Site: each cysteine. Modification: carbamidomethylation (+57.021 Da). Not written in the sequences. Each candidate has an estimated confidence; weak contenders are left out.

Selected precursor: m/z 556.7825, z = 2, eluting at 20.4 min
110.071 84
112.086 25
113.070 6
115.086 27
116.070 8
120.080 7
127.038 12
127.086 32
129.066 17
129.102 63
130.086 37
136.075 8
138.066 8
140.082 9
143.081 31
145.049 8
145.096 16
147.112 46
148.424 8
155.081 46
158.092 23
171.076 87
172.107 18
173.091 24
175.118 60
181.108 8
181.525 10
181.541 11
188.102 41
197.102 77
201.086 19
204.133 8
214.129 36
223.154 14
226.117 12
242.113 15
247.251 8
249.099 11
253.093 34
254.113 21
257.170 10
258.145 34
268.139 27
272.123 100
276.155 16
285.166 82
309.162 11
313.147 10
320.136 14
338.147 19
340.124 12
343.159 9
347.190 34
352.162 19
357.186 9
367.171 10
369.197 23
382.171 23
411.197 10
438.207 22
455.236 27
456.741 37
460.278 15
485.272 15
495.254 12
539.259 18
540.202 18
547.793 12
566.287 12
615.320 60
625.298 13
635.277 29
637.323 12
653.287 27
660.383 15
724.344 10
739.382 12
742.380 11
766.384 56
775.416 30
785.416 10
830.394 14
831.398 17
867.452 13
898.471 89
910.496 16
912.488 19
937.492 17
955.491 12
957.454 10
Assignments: 147.112 -> y1, 276.155 -> y2, 347.190 -> y3, 460.278 -> y4, 660.383 -> y6, 775.416 -> y7, 912.488 -> y8, 456.741 -> y8^2+, 201.086 -> b2, 338.147 -> b3, 540.202 -> b5, 653.287 -> b6, 766.384 -> b7, 129.102 -> y1-H2O, 130.086 -> y1-NH3, 258.145 -> y2-H2O, 320.136 -> b3-H2O, 635.277 -> b6-H2O, 173.091 -> a2, 340.124 -> HDS internal, 110.071 -> imm H
Top hit: AEHDSILAEK - 0.99
Mods: none | Elemental formula: C47H77N13O18 | Calculated monoisotopic mass: 1111.5510 Da | Error: -0.5 ppm | Explained intensity: 30% | Bond coverage: 8 of 9 | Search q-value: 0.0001 | Species: Mus musculus | Stretches of unproven order: A1-E2

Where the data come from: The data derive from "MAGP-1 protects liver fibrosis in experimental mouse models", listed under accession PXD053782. The sample was taken from Mus musculus. Digestion enzyme: trypsin. Instrument = LTQ Orbitrap Elite; fragmentation = HCD.